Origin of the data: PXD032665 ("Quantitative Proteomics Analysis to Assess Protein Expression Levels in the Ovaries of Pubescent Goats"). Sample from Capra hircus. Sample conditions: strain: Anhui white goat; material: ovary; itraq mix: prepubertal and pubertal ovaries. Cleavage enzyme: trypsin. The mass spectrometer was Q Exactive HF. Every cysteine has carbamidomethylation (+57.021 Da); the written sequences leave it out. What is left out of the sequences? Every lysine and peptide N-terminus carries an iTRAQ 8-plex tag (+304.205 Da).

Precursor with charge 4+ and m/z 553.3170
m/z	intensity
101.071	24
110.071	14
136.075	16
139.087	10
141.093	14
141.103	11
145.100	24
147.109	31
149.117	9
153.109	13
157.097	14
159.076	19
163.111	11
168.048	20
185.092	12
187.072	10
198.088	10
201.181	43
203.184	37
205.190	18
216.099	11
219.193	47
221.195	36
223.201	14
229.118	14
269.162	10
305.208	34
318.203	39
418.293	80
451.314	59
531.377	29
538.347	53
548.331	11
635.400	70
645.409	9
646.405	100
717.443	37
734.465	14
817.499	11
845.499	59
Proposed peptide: LLDAQLSTGGTVDPSK
Estimated confidence: 0.98
Formula: C82[13C]14H164N24[15N]2O32
Theoretical neutral mass: 2209.2415 Da
Precursor mass error: -1.2 ppm
Residues whose order the peaks leave open: L6-D13
Fragment assignments:
immonium Q 101.071
internal PS-CO 157.097
internal TG 159.076
internal PS 185.092
internal DA 187.072
internal TGG-H2O 198.088
internal TGG 216.099
internal LD 229.118
y(3)++ 318.203
b(1) 418.293
y(1) 451.314
b(2) 531.377
y(2) 538.347
y(3) 635.400
b(3) 646.405
b(4) 717.443
a(5) 817.499
b(5) 845.499